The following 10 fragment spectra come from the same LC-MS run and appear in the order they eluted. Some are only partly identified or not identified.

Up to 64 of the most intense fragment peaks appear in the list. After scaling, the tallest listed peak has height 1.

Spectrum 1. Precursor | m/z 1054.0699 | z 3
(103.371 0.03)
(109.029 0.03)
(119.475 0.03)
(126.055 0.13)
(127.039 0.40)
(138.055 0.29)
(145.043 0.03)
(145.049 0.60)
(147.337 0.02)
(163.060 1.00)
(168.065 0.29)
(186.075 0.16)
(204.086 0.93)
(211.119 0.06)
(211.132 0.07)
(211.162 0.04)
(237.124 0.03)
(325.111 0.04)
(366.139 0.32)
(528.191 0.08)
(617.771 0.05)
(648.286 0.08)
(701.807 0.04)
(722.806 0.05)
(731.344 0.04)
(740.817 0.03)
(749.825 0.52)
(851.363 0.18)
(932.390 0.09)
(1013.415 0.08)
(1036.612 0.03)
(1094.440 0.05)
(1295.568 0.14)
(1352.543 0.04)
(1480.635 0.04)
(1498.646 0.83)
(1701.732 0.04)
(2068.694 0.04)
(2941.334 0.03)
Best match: not identified

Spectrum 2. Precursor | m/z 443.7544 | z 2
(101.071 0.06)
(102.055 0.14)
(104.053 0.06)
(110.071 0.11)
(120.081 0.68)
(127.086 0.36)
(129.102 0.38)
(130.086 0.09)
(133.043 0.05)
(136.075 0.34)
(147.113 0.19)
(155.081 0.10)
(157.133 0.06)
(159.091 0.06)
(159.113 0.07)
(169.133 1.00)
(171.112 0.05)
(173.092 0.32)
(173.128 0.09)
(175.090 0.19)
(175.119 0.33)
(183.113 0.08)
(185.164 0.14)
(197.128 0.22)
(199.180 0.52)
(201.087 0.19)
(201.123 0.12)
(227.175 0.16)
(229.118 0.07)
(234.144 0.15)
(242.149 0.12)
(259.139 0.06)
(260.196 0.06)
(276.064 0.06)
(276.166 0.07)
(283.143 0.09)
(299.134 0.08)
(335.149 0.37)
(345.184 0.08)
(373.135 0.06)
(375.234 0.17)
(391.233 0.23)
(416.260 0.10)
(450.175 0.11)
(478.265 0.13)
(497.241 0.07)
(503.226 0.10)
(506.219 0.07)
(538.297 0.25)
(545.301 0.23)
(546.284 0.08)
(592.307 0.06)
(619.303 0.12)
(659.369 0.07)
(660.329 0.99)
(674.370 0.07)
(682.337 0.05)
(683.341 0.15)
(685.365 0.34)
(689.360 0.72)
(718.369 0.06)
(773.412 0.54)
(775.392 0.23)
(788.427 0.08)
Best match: ILDEQLR
Match probability: 85%
Other possibilities: none
Fragment annotation:
m/z 101.071: immonium Q
m/z 102.055: immonium E
m/z 175.119: y1
m/z 199.180: a2
m/z 227.175: b2
m/z 373.135: internal-DEQ
m/z 416.260: y3
m/z 545.301: y4
m/z 660.329: y5
m/z 773.412: y6

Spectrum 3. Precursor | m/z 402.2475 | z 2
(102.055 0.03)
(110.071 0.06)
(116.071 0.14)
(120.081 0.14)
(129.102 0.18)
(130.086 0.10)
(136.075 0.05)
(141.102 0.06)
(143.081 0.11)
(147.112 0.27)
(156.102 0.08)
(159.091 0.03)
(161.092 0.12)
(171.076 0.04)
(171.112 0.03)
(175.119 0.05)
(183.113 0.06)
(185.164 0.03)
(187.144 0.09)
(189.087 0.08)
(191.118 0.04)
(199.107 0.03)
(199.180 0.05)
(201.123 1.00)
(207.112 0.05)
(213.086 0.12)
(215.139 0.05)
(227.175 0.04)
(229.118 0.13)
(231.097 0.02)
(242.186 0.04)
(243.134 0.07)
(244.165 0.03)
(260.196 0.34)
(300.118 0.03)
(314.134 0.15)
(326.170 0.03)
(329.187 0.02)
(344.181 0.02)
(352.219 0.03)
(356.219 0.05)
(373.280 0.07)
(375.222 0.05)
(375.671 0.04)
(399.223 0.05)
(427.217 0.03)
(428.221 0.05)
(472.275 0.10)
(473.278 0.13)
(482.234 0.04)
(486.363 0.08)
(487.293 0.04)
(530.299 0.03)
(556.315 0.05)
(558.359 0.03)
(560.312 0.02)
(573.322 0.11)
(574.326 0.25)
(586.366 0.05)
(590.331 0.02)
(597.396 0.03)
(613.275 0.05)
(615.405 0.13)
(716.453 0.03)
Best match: STEILLK
Match probability: 99%
Other possibilities: none
Fragment annotation:
m/z 102.055: immonium E
m/z 129.102: y1-H2O
m/z 130.086: y1-NH3
m/z 147.112: y1
m/z 161.092: a2
m/z 171.076: b2-H2O
m/z 189.087: b2
m/z 242.186: y2-H2O
m/z 260.196: y2
m/z 300.118: b3-H2O
m/z 326.170: internal-TEI-H2O
m/z 344.181: internal-TEI
m/z 356.219: internal-EIL
m/z 373.280: y3
m/z 486.363: y4
m/z 597.396: y5-H2O
m/z 615.405: y5
m/z 716.453: y6

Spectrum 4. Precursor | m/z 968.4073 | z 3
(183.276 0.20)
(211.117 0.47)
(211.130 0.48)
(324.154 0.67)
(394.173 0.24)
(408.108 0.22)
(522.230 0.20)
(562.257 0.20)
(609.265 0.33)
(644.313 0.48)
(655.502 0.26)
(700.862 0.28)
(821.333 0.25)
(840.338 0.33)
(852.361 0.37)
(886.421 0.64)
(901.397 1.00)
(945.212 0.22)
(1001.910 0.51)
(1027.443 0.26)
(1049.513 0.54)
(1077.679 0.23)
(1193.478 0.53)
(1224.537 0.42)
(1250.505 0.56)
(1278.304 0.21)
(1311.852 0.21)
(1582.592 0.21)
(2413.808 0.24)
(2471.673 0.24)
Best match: KAC[Carbamidomethyl]VNAPC[Carbamidomethyl]PPEPSNMGPDEGWSQC[Carbamidomethyl]SK
Match probability: 90%
Other possibilities: none
Fragment annotation:
m/z 324.154: internal-PPE
m/z 394.173: y3
m/z 522.230: y4
m/z 609.265: y5
m/z 644.313: b6
m/z 840.338: y15^2
m/z 852.361: y7
m/z 901.397: b8
m/z 1001.910: y18^2
m/z 1193.478: y10
m/z 1224.537: b11
m/z 1250.505: y11

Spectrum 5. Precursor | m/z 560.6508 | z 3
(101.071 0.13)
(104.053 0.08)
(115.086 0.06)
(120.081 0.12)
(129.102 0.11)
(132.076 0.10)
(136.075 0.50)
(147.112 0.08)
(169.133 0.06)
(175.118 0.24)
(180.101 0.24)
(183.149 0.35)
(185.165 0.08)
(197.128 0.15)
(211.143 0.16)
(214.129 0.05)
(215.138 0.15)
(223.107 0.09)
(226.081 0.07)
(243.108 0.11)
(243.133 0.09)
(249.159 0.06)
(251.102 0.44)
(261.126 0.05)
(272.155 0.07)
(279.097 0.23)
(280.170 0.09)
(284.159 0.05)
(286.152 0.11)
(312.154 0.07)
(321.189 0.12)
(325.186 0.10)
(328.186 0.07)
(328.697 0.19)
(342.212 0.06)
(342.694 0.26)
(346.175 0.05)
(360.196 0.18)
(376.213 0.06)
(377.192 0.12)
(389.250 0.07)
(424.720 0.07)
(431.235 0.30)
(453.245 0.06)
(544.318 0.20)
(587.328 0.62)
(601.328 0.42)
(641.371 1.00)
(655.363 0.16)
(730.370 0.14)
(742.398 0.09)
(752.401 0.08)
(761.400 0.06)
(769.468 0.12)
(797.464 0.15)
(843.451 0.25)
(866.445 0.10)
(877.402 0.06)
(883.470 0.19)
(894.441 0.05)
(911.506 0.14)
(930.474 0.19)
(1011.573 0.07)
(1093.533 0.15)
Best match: GRYPIPINQPLAGQR
Match probability: 99%
Other possibilities: none
Fragment annotation:
m/z 101.071: immonium Q
m/z 136.075: immonium Y
m/z 175.118: y1
m/z 183.149: internal-PI-CO
m/z 211.143: internal-PI
m/z 214.129: b2
m/z 243.108: internal-NQ
m/z 286.152: y2-NH3
m/z 321.189: y6^2
m/z 325.186: internal-PIN
m/z 342.694: b6^2
m/z 360.196: y3
m/z 377.192: b3
m/z 431.235: y4
m/z 453.245: internal-PINQ
m/z 544.318: y5
m/z 587.328: b5
m/z 641.371: y6
m/z 752.401: y7-NH3
m/z 769.468: a7
m/z 797.464: b7
m/z 866.445: y8-NH3
m/z 883.470: y8
m/z 911.506: b8
Probably co-isolated: DYLEPDTIR, charge 2, m/z 561.28; its peaks: b2 279.097, y3 389.250, y5 601.328, y6 730.370, y7 843.451

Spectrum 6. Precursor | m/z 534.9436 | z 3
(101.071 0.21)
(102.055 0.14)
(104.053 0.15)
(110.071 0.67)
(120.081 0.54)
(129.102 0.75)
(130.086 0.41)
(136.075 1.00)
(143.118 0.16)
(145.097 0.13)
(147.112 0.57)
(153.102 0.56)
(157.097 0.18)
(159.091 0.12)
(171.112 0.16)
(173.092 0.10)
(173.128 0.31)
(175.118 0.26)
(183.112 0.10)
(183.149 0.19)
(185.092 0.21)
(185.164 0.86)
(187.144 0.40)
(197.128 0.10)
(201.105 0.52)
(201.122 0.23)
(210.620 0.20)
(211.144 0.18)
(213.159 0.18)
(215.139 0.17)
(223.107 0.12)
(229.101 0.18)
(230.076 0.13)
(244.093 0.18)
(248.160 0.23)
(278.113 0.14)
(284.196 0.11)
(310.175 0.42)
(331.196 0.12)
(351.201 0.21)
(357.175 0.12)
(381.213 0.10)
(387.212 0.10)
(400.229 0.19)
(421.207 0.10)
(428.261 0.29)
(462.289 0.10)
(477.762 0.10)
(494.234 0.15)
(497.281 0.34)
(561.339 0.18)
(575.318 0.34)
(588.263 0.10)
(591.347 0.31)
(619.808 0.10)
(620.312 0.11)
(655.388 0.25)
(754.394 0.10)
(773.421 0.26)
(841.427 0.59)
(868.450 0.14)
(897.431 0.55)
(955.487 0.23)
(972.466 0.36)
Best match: VIENIHPDFVEYK
Match probability: 90%
Other possibilities: none
Fragment annotation:
m/z 102.055: immonium E
m/z 110.071: immonium H
m/z 120.081: immonium F
m/z 129.102: y1-H2O
m/z 130.086: y1-NH3
m/z 136.075: immonium Y
m/z 147.112: y1
m/z 185.164: a2
m/z 213.159: b2
m/z 310.175: y2
m/z 357.175: internal-IEN
m/z 421.207: y3-H2O
m/z 494.234: internal-ENIH
m/z 588.263: internal-PDFVE
m/z 897.431: y7

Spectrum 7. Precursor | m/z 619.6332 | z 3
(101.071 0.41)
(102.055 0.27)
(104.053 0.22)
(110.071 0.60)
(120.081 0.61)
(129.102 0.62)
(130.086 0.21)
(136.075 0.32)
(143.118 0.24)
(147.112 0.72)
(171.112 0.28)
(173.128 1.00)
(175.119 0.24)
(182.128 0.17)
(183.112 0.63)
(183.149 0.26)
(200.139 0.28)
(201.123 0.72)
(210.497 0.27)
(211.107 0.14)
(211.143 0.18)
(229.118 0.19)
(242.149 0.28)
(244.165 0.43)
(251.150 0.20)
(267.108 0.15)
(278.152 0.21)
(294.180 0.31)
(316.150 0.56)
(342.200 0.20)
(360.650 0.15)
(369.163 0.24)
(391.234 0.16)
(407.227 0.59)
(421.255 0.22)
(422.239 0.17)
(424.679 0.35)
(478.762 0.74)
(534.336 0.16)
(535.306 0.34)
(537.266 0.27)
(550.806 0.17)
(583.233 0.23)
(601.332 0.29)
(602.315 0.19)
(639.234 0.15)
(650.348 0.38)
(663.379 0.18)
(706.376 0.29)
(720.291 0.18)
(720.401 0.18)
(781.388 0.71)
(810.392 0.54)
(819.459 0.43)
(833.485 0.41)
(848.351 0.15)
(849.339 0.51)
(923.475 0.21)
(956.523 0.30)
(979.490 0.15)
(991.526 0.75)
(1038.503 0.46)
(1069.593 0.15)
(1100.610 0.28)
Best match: none found

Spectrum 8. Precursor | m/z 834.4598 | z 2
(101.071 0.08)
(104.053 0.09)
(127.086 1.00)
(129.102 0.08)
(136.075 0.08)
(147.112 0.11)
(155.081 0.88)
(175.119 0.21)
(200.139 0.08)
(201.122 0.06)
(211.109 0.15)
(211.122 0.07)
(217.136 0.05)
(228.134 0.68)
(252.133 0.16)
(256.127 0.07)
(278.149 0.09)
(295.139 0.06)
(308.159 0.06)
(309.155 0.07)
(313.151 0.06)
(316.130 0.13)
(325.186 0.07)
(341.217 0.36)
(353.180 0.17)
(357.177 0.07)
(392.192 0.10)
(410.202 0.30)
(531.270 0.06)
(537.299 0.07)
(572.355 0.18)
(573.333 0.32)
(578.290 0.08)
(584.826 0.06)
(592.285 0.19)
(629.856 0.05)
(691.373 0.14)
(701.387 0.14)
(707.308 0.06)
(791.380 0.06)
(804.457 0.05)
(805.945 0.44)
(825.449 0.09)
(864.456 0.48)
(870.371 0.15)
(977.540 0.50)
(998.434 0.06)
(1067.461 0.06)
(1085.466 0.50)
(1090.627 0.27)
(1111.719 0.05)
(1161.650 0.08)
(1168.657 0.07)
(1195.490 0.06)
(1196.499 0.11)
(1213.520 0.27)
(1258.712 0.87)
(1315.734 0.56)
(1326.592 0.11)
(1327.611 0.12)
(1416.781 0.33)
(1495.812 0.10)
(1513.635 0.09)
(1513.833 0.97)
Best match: GPPTGPALIYQPTTVR
Match probability: 99%
Other possibilities: none
Fragment annotation:
m/z 101.071: immonium Q
m/z 127.086: a2
m/z 136.075: immonium Y
m/z 155.081: b2
m/z 175.119: y1
m/z 201.122: internal-TV
m/z 252.133: b3
m/z 256.127: internal-PTG
m/z 325.186: a4
m/z 353.180: b4
m/z 392.192: b5-H2O
m/z 410.202: b5
m/z 537.299: y9-NH3^2
m/z 573.333: y5
m/z 578.290: b7
m/z 629.856: y11^2
m/z 691.373: b8
m/z 701.387: y6
m/z 804.457: b9
m/z 805.945: y15^2
m/z 825.449: p-H2O^2
m/z 864.456: y7
m/z 977.540: y8
m/z 1090.627: y9
m/z 1161.650: y10
m/z 1258.712: y11
m/z 1315.734: y12
m/z 1416.781: y13
m/z 1495.812: y14-H2O
m/z 1513.833: y14
Probably co-isolated: LNLLQSQYDSC[Carbamidomethyl]VAR, charge 2, m/z 833.91; its peaks: b2 228.134, b3 341.217, y5 592.285, y6 707.308, y7 870.371, y8 998.434, y9 1085.466, y10 1213.520

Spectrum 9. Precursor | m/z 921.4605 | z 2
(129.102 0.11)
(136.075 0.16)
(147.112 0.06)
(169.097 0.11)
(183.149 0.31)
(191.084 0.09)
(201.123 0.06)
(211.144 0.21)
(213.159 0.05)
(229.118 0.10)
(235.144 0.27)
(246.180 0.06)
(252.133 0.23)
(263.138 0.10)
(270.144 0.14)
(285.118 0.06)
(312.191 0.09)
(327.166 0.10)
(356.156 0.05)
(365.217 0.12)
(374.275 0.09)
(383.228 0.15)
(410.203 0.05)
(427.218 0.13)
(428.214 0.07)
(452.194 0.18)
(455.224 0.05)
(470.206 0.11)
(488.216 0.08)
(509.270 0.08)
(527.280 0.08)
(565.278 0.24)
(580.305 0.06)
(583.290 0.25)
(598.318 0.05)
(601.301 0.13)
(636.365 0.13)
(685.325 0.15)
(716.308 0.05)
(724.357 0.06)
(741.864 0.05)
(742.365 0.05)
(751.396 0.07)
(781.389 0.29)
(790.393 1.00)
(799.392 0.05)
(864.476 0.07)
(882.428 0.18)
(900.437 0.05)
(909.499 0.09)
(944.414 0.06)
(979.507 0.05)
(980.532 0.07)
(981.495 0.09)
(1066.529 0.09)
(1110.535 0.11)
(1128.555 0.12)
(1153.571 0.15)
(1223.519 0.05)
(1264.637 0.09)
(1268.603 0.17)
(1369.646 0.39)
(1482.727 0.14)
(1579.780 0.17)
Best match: unassigned

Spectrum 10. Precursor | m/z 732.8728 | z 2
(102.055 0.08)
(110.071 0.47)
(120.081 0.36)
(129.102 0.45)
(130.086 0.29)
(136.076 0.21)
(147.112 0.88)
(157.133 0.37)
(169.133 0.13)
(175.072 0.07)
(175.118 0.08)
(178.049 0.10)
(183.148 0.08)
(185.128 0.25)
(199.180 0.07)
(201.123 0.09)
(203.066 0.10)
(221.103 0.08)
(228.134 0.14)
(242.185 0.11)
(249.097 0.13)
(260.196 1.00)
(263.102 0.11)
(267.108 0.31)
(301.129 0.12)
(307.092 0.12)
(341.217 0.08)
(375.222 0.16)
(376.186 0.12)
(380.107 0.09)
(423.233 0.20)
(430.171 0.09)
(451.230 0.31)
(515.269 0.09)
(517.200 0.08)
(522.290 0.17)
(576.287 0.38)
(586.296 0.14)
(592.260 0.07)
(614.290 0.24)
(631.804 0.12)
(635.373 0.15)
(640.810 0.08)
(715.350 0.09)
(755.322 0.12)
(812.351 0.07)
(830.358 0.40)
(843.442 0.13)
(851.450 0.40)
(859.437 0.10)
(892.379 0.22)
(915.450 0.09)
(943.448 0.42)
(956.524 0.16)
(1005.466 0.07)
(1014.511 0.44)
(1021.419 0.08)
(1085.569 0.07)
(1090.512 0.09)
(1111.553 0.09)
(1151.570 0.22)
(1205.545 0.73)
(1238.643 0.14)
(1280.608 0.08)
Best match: ALEHYTDIFDIK
Match probability: 99%
Other possibilities: none
Fragment annotation:
m/z 102.055: immonium E
m/z 110.071: immonium H
m/z 120.081: immonium F
m/z 129.102: y1-H2O
m/z 130.086: y1-NH3
m/z 136.076: immonium Y
m/z 147.112: y1
m/z 157.133: a2
m/z 185.128: b2
m/z 242.185: y2-H2O
m/z 249.097: internal-EH-H2O
m/z 260.196: y2
m/z 263.102: internal-FD
m/z 267.108: internal-EH
m/z 301.129: internal-HY
m/z 375.222: y3
m/z 376.186: internal-DIF
m/z 423.233: a4
m/z 430.171: internal-EHY
m/z 451.230: b4
m/z 517.200: internal-HYTD
m/z 522.290: y4
m/z 576.287: y9^2
m/z 586.296: a5
m/z 614.290: b5
m/z 631.804: y10-H2O^2
m/z 635.373: y5
m/z 640.810: y10^2
m/z 812.351: b7-H2O
m/z 830.358: b7
m/z 851.450: y7
m/z 915.450: a8
m/z 943.448: b8
m/z 1014.511: y8
m/z 1090.512: b9
m/z 1151.570: y9
m/z 1205.545: b10
m/z 1280.608: y10

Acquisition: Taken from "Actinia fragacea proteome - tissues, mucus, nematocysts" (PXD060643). organism=Actinia fragacea. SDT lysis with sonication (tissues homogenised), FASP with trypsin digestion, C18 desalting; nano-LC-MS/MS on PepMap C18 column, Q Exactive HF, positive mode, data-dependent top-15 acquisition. Sample conditions: material: nematocysts; extract: SDT buffer protein extract, trypsin digest. Digestion protease: trypsin. Tandem mass spectra were obtained on Q Exactive HF.